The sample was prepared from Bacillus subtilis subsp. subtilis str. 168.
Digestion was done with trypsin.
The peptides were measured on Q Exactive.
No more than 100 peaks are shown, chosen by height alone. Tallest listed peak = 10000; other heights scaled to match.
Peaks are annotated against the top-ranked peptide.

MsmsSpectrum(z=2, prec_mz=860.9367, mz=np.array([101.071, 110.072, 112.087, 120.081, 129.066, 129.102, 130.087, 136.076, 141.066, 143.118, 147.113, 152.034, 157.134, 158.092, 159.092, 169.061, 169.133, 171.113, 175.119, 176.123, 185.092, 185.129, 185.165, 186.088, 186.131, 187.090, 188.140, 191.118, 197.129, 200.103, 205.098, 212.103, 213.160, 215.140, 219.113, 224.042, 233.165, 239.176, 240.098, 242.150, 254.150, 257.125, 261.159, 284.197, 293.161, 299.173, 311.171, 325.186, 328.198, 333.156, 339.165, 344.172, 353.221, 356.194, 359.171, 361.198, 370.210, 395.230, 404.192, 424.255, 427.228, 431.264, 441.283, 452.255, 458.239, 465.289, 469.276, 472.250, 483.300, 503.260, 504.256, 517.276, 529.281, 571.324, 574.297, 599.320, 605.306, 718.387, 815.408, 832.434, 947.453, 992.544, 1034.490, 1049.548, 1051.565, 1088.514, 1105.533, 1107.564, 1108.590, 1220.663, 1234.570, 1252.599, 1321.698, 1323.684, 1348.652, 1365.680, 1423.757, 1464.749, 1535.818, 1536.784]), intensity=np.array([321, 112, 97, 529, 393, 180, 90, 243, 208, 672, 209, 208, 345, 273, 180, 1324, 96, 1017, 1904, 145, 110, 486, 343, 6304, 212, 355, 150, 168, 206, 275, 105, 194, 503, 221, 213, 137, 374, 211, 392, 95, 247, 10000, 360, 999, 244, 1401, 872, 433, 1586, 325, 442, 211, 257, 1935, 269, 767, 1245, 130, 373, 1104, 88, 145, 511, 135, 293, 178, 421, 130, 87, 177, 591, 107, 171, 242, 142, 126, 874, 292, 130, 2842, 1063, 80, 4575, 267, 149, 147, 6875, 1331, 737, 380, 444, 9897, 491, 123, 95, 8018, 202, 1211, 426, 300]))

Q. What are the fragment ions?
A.
175.119 → y1 +R
361.198 → y2 +W
504.256 → y3 +E(+14.02)
605.306 → y4 +T
718.387 → y5 +L
832.434 → y6 +N
947.453 → y7 +D
1034.490 → y8 +S
1105.533 → y9 +A
1252.599 → y10 +F
1365.680 → y11 +L
1464.749 → y12 +V
186.088 → b2 +GQ
257.125 → b3 +A
356.194 → b4 +V
469.276 → b5 +L
344.172 → y2-NH3
815.408 → y6-NH3
1348.652 → y11-NH3
169.061 → b2-NH3
240.098 → b3-NH3
339.165 → b4-NH3
452.255 → b5-NH3
599.320 → b6-NH3
158.092 → a2
328.198 → a4
441.283 → a5
143.118 → internal-AV-CO
171.113 → internal-AV
185.165 → internal-VL-CO
191.118 → internal-FA-CO
197.129 → internal-LT-H2O
200.103 → internal-QA
213.160 → internal-VL
215.140 → internal-LT
219.113 → internal-FA
233.165 → internal-LF-CO
261.159 → internal-LF
284.197 → internal-AVL
299.173 → internal-QAV
431.264 → internal-AVLF
101.071 → imm. Q
112.087 → imm. R-NH3
120.081 → imm. F
159.092 → imm. W
176.123 → y1 13C
187.090 → b2 13C

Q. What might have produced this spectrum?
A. GQAVLFASDNLTE(+14.02)WR
Estimated probability: 0.90
Competing matches: -

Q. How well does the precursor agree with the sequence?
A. Error +0.5 ppm vs. calculated m/z 860.9363.